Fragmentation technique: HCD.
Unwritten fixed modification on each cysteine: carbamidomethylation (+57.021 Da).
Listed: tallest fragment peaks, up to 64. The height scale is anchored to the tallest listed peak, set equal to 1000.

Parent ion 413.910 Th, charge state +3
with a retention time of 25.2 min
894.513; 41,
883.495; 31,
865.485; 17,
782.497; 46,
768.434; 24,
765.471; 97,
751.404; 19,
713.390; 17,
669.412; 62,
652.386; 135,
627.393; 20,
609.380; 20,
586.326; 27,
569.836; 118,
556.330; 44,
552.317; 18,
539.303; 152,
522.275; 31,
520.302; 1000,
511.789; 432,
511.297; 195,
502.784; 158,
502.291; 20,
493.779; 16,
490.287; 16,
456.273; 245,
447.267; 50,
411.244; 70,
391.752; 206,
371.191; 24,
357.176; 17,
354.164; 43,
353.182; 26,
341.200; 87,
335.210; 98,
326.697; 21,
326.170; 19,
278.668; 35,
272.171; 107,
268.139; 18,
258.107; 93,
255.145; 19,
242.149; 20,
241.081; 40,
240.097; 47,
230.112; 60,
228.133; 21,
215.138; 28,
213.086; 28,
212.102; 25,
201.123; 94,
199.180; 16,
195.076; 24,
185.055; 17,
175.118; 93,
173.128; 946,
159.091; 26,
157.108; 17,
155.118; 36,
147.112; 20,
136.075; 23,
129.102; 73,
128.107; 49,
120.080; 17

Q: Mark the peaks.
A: y1 at 175.118; y2 at 272.171; y4 at 556.330; y4++ at 278.668; y5 at 669.412; y5++ at 335.210; y6 at 782.497; y6++ at 391.752; y7++ at 456.273; y8++ at 520.302; y9++ at 569.836; b2 at 201.123; y1-H2O at 157.108; y2-NH3 at 255.145; y3-NH3 at 411.244; y4-NH3 at 539.303; y5-NH3 at 652.386; y5-NH3++ at 326.697; y6-NH3 at 765.471; y7-NH3 at 894.513; y7-H2O++ at 447.267; y8-H2O++ at 511.297; y8-NH3++ at 511.789; a2 at 173.128; int. VQ at 228.133; int. QE-CO at 230.112; int. QE-H2O at 240.097; int. LQ at 242.149; int. QE at 258.107; int. QEI-H2O at 353.182; int. VQE at 357.176; int. QEI at 371.191

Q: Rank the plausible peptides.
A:
1. TVQEILQRPR (secure)

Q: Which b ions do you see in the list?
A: b2.

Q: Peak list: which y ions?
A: y1, y2, y4, y5, y6, y7, y8 and y9.